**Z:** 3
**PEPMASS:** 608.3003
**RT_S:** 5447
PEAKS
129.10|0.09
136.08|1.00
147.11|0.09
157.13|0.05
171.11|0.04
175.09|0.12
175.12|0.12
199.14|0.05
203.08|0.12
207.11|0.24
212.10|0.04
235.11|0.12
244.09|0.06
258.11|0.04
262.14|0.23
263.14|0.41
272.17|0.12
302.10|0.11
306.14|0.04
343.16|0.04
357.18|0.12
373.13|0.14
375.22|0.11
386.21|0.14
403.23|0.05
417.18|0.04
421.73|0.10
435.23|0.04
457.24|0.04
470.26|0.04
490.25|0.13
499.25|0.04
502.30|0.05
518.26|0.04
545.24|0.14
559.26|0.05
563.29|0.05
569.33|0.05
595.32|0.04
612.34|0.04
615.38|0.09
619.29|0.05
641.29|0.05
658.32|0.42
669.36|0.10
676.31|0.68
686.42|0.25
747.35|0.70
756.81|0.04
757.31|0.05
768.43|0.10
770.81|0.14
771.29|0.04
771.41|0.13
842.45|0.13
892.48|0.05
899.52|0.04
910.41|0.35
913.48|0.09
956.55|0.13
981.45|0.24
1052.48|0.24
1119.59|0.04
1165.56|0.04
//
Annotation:
147.11,y1
262.14,y2
375.22,y3
490.25,y4
619.29,y5
676.31,y6
747.35,y7
910.41,y8
981.45,y9
1052.48,y10
1165.56,y11
203.08,b2
417.18,b4
545.24,b5
658.32,b6
771.41,b7
842.45,b8
913.48,b9
129.10,y1-H2O
641.29,b6-NH3
175.09,a2
171.11,AV internal
207.11,AY-CO internal
235.11,AY internal
244.09,DQ internal
258.11,AGE internal
302.10,GED internal
306.14,AAY internal
343.16,VDQ internal
357.18,DQL internal
373.13,AGED internal
470.26,DQLL internal
136.08,imm(Y)
Proposed peptides:
1) MAVDQLLAAYAGEDIDK: confident
Elemental formula: C79H127N19O28S
Calculated mass: 1821.8819 Da
Source protein: Adenine phosphoribosyltransferase (apt, A1B843)
Protein's organism: Paracoccus denitrificans
Precursor neutral mass: 1821.879 Da
Residues the ladder does not order: M1-A2, V3-D4

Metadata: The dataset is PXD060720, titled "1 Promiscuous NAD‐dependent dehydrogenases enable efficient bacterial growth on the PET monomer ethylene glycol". Organism(s): Paracoccus denitrificans SD1. Conditions of this sample: material: cells. Peptides were generated by digestion with trypsin. MS2 spectra: HCD, acquired on Orbitrap Exploris 480.